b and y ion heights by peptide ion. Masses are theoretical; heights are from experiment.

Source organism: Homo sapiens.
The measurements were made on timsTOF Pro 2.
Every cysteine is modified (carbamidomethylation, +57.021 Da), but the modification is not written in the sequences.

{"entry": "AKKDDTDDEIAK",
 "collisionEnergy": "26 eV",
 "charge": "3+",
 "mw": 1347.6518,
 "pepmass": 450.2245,
 "peakList": [[331.234, 100, "y3"], [445.199, 94, "b8^2"], [575.304, 92, "y5"], [1018.432, 86, "b9"], [460.277, 72, "y4"], [558.288, 63, "b5"], [659.336, 55, "b6"], [791.378, 44, "y7"], [396.193, 26, "y7^2"], [690.330, 9, "y6"]]}

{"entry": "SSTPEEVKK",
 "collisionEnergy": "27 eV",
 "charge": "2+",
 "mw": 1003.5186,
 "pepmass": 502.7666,
 "peakList": [[729.414, 100, "y6"], [374.276, 46, "y3"], [502.214, 44, "b5"], [830.462, 41, "y7"], [503.319, 39, "y4"], [858.420, 33, "b8"], [632.361, 24, "y5"], [917.494, 20, "y8"]]}

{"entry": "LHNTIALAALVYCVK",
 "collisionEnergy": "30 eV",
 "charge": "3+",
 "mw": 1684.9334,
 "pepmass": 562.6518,
 "peakList": [[417.745, 100, "b8^2"], [650.362, 90, "b6"], [569.275, 88, "y4"], [251.150, 84, "b2"], [466.241, 81, "b4"], [852.465, 64, "y7"], [668.344, 63, "y5"], [406.212, 53, "y3"], [923.502, 52, "y8"], [382.227, 48, "b7^2"], [1018.604, 46, "b10"], [579.325, 43, "b5"], [834.483, 37, "b8"], [781.428, 36, "y6"], [1117.673, 30, "b11"], [905.520, 27, "b9"], [763.446, 16, "b7"]]}

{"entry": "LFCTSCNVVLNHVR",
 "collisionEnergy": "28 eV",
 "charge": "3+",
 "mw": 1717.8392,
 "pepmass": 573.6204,
 "peakList": [[729.851, 100, "y12^2"], [525.289, 95, "y4"], [649.835, 91, "y11^2"], [803.385, 79, "y13^2"], [737.442, 77, "y6"], [421.190, 76, "b3"], [638.373, 36, "y5"], [836.510, 18, "y7"]]}